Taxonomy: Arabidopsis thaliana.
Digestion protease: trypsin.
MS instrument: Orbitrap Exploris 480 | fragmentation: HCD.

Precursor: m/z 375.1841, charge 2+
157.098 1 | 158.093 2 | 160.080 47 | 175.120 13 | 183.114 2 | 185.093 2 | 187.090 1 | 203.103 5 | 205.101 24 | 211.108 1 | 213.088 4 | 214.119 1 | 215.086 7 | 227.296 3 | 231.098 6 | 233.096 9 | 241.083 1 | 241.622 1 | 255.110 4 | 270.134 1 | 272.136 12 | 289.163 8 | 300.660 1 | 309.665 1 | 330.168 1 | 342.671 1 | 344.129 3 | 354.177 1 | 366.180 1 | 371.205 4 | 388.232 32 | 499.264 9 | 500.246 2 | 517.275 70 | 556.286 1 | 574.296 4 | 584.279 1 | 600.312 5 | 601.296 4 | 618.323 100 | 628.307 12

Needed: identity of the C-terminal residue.
That is arginine (R).

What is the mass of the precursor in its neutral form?
748.354 Da, the result of (m/z minus 1.00728) times 2.

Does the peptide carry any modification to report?
No modification to report.

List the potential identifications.
1. MTSSAPR, 85%

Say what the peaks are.
175.120  y1
517.275  y5
618.323  y6
309.665  y6(2+)
233.096  b2
158.093  y1-17
499.264  y5-18
500.246  y5-17
600.312  y6-18
601.296  y6-17
300.660  y6-18(2+)
215.086  b2-18
205.101  a2
366.180  p-18(2+)

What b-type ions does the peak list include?
b2.

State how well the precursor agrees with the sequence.
The computed m/z is 375.1842; the error is therefore -0.2 ppm.